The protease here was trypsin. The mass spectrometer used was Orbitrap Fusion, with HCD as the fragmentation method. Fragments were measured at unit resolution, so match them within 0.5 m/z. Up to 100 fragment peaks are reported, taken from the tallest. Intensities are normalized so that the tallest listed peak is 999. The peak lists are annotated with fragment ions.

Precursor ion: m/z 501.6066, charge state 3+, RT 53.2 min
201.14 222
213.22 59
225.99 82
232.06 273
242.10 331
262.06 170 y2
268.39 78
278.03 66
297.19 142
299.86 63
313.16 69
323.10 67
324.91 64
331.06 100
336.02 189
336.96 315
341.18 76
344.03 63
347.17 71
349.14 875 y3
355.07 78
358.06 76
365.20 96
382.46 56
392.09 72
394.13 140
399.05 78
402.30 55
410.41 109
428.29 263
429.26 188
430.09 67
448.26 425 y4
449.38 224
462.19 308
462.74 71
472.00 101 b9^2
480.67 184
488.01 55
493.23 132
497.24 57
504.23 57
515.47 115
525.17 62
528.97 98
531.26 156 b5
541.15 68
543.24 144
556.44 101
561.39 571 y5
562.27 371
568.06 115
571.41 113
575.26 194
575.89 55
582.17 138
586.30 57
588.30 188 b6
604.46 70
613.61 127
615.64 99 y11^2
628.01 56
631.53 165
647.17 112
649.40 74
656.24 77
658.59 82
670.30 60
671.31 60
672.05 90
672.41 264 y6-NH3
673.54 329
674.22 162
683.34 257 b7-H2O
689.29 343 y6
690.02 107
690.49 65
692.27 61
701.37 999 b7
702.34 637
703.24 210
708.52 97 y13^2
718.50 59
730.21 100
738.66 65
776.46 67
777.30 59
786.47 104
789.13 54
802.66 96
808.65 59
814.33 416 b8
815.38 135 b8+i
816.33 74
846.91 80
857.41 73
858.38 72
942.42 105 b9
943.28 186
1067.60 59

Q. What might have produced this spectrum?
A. SGEKEGLLQLVSDK [very strong]

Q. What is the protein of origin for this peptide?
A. L-ascorbate peroxidase 1, cytosolic (APX1, Q05431), residues 196 to 209 (other genes whose proteins hold it: 1).

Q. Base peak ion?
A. The peak at m/z 701.37 is the ion b7, which here means the first 7 residues (SGEKEGL), charge 1+.

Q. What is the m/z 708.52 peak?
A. m/z 708.52 represents y13^2, namely the last 13 residues (GEKEGLLQLVSDK), charge 2+.